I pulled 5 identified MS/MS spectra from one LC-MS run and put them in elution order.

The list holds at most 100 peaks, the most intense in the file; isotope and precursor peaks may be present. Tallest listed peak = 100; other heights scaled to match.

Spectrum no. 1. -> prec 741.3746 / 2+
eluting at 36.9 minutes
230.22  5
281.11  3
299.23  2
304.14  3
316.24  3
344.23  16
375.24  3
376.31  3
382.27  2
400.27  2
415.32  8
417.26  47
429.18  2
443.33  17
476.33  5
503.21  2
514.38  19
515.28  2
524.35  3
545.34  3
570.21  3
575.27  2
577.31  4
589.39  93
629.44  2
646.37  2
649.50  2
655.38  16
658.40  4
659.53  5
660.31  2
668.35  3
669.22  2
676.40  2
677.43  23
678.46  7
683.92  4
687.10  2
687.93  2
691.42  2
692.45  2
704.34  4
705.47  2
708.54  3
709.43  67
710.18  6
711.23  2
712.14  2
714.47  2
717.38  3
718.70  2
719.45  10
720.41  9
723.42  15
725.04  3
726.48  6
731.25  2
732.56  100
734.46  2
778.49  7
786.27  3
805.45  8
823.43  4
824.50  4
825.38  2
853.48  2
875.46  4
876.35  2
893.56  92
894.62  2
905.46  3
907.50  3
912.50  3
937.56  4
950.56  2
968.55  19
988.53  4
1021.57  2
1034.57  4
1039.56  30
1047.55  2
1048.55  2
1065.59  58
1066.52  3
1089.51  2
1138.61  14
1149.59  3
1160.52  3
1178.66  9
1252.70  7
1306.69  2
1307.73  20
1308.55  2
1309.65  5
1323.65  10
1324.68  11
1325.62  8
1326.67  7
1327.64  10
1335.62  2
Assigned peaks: 304.14 -> y2, 316.24 -> a1, 344.23 -> b1, 415.32 -> a2, 417.26 -> y3, 443.33 -> b2, 514.38 -> b3, 589.39 -> y5, 649.50 -> a4, 659.53 -> b4-H2O, 677.43 -> b4, 678.46 -> b4 isotope, 704.34 -> y6, 705.47 -> y6 isotope, 732.56 -> parent-H2O^2, 778.49 -> b5, 805.45 -> y7, 875.46 -> b6-H2O, 876.35 -> b6-H2O isotope, 893.56 -> b6, 894.62 -> b6 isotope, 968.55 -> y8, 1021.57 -> y9-H2O, 1039.56 -> y9, 1047.55 -> b8-H2O, 1048.55 -> b8-NH3, 1065.59 -> b8, 1066.52 -> b8 isotope, 1138.61 -> y10, 1178.66 -> b9, 1307.73 -> b10, 1308.55 -> b10 isotope
Potential peptides:
1. [+229.1629]-NVAYTDGDLER, confident, 99%

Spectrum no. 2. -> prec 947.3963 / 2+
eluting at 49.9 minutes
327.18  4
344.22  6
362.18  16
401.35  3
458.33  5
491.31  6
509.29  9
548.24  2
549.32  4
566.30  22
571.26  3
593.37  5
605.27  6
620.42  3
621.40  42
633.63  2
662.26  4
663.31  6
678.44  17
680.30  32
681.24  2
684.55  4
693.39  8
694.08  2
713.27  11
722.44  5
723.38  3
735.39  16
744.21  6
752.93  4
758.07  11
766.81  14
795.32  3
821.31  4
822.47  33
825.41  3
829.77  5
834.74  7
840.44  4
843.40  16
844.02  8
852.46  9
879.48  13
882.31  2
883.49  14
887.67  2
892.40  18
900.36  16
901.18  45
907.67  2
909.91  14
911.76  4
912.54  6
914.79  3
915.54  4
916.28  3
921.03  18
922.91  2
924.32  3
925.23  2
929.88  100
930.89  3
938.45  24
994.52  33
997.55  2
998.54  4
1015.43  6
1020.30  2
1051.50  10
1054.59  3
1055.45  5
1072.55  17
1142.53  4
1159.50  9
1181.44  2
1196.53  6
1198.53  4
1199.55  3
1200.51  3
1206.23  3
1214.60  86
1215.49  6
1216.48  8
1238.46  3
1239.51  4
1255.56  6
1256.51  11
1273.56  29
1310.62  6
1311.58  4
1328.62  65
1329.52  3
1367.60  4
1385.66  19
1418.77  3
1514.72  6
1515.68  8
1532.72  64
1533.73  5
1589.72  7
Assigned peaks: 362.18 -> y4, 401.35 -> b3, 458.33 -> b4, 491.31 -> y5-H2O, 509.29 -> y5, 548.24 -> y6-H2O, 549.32 -> y6-NH3, 566.30 -> y6, 593.37 -> a5, 621.40 -> b5, 662.26 -> y7-H2O, 663.31 -> y7-NH3, 678.44 -> b6, 680.30 -> y7, 681.24 -> y7 isotope, 735.39 -> b7, 822.47 -> b8, 825.41 -> y8-H2O, 843.40 -> y8, 879.48 -> b9, 882.31 -> y9-H2O, 883.49 -> y9-NH3, 900.36 -> y9, 938.45 -> parent-H2O^2, 994.52 -> b10, 1015.43 -> y10, 1051.50 -> b11, 1055.45 -> y11-NH3, 1072.55 -> y11, 1142.53 -> y12-NH3, 1159.50 -> y12, 1196.53 -> b12-H2O, 1198.53 -> y13-H2O, 1214.60 -> b12, 1215.49 -> b12 isotope, 1216.48 -> y13, 1255.56 -> y14-H2O, 1256.51 -> y14-NH3, 1273.56 -> y14, 1310.62 -> b13-H2O, 1328.62 -> b13, 1329.52 -> b13 isotope, 1367.60 -> b14-H2O, 1385.66 -> b14, 1514.72 -> b15-H2O, 1515.68 -> b15-NH3, 1532.72 -> b15, 1533.73 -> b15 isotope
Potential peptides:
1. [+229.1629]-GGGGYGGSGDGYNGFGNDG, confident, 99%

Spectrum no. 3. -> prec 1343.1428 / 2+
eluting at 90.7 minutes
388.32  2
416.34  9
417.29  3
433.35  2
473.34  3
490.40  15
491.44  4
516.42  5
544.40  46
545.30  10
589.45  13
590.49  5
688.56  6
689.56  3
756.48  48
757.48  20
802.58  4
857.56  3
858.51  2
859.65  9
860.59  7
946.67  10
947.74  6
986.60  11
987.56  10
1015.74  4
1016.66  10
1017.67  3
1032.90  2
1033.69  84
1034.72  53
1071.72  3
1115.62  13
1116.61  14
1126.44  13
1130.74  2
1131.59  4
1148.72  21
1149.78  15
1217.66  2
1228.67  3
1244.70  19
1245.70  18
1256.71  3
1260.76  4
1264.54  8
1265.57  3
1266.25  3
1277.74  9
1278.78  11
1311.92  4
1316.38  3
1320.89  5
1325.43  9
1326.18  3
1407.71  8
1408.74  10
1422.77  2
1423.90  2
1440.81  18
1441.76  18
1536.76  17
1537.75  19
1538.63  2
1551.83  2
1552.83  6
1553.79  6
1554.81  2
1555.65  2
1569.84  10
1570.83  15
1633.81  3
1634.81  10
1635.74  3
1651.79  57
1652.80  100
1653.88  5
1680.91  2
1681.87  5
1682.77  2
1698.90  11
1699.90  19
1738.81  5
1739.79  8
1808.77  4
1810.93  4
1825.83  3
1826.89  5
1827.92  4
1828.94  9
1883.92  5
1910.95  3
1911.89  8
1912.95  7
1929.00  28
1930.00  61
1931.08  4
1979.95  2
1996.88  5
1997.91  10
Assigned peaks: 388.32 -> a1, 416.34 -> b1, 417.29 -> b1 isotope, 473.34 -> y2-NH3, 490.40 -> y2, 491.44 -> y2 isotope, 516.42 -> a2, 544.40 -> b2, 545.30 -> b2 isotope, 589.45 -> y3, 590.49 -> y3 isotope, 688.56 -> y4, 689.56 -> y4 isotope, 756.48 -> b4, 757.48 -> b4 isotope, 802.58 -> y5, 857.56 -> b5, 859.65 -> y6, 946.67 -> y7, 947.74 -> y7 isotope, 986.60 -> b6, 1015.74 -> y8-H2O, 1016.66 -> y8-NH3, 1017.67 -> y8-NH3 isotope, 1033.69 -> y8, 1034.72 -> y8 isotope, 1115.62 -> b7, 1130.74 -> y9-H2O, 1131.59 -> y9-NH3, 1148.72 -> y9, 1149.78 -> y9 isotope, 1244.70 -> b8, 1245.70 -> b8 isotope, 1260.76 -> y10-NH3, 1277.74 -> y10, 1407.71 -> b9, 1422.77 -> y11-H2O, 1440.81 -> y11, 1441.76 -> y11 isotope, 1536.76 -> b10, 1537.75 -> b10 isotope, 1551.83 -> y12-H2O, 1552.83 -> y12-NH3, 1553.79 -> y12-NH3 isotope, 1569.84 -> y12, 1633.81 -> b11-H2O, 1634.81 -> b11-NH3, 1635.74 -> b11-NH3 isotope, 1651.79 -> b11, 1680.91 -> y13-H2O, 1681.87 -> y13-NH3, 1682.77 -> y13-NH3 isotope, 1698.90 -> y13, 1738.81 -> b12, 1808.77 -> b13-NH3, 1810.93 -> y14-NH3, 1825.83 -> b13, 1910.95 -> y15-H2O, 1911.89 -> y15-NH3, 1912.95 -> y15-NH3 isotope, 1929.00 -> y15, 1979.95 -> b15-NH3, 1996.88 -> b15
Potential peptides:
1. [+229.1629]-WQPDTEEEYEDSSGNVVNK[+229.1629] picked at isotope +1, confident, 99%

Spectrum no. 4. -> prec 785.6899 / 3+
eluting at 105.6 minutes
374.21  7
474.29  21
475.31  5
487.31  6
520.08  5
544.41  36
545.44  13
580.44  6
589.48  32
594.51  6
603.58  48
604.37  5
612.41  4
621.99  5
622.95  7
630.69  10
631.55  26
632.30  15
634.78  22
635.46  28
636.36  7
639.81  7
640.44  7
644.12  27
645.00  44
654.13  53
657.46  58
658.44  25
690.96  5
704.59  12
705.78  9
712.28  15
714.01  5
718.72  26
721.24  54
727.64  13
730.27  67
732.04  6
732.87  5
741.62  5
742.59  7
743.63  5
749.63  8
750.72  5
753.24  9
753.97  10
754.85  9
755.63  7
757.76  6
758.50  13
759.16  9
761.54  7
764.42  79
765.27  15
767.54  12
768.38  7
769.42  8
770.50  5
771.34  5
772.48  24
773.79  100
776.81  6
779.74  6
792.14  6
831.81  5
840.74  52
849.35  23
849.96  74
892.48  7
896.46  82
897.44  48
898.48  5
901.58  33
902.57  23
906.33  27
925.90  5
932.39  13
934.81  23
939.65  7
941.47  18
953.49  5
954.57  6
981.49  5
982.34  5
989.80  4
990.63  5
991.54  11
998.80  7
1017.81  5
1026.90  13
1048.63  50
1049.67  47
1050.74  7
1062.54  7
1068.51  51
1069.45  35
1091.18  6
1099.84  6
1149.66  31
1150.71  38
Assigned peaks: 374.21 -> y4, 474.29 -> b2, 475.31 -> b2 isotope, 544.41 -> y6, 545.44 -> y6 isotope, 603.58 -> b8^2, 640.44 -> y7-NH3, 644.12 -> y12^2, 645.00 -> b9-H2O^2, 654.13 -> b9^2, 657.46 -> y7, 658.44 -> y7 isotope, 727.64 -> b10^2, 730.27 -> y14^2, 772.48 -> y8, 849.35 -> b12^2, 896.46 -> b5, 897.44 -> b5 isotope, 901.58 -> y9, 902.57 -> y9 isotope, 906.33 -> b13^2, 934.81 -> b14^2, 953.49 -> b6, 1026.90 -> b16^2, 1048.63 -> y10, 1068.51 -> b7, 1069.45 -> b7 isotope, 1149.66 -> y11
Potential peptides:
1. [+229.1629]-EDC[+57.0215]FDGDHTFEDIGLAAGR picked at isotope +1, confident, 99%

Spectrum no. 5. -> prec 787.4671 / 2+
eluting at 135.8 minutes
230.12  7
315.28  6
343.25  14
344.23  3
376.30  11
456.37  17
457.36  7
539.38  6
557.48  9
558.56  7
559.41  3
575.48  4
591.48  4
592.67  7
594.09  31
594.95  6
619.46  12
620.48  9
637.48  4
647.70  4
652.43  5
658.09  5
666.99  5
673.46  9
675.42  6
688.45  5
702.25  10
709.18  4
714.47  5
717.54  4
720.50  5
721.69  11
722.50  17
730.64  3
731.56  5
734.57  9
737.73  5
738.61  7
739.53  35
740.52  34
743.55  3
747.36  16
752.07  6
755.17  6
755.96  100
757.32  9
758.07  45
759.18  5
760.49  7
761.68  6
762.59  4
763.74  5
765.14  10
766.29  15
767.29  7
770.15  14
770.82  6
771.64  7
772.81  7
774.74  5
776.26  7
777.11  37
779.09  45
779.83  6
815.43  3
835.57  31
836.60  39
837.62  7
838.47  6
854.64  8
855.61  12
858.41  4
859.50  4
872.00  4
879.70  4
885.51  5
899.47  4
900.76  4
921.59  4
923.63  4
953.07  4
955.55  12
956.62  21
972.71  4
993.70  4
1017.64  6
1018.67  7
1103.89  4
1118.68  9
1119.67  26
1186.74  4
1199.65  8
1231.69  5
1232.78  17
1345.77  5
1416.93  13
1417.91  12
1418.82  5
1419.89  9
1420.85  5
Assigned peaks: 315.28 -> a1, 343.25 -> b1, 376.30 -> y1, 456.37 -> b2, 457.36 -> b2 isotope, 557.48 -> b3, 652.43 -> y3, 720.50 -> b4, 722.50 -> y4-NH3, 739.53 -> y4, 835.57 -> b5, 854.64 -> y5, 1018.67 -> b7-NH3, 1118.68 -> y7, 1231.69 -> y8
Potential peptides:
1. [+229.1629]-LLTYN[+0.9840]SLYK[+229.1629], confident, 98%

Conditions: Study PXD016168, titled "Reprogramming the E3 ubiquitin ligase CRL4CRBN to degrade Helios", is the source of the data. The sample was taken from Homo sapiens. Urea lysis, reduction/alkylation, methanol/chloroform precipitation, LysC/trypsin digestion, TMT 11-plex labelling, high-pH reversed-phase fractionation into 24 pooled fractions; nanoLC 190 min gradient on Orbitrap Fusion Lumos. Recorded for this sample: run type: fraction series; strain: Jurkat; material: cells; health: T-cell acute lymphoblastic leukemia cell line; time: 4 hours; tmt channels: vehicle (DMSO) x3, ALV1 1 µM, ALV2 1 µM; fraction: 16. Protease used: trypsin. Setup: Orbitrap Fusion Lumos, CID. Low-resolution MS/MS; allow 0.5 m/z on fragment masses.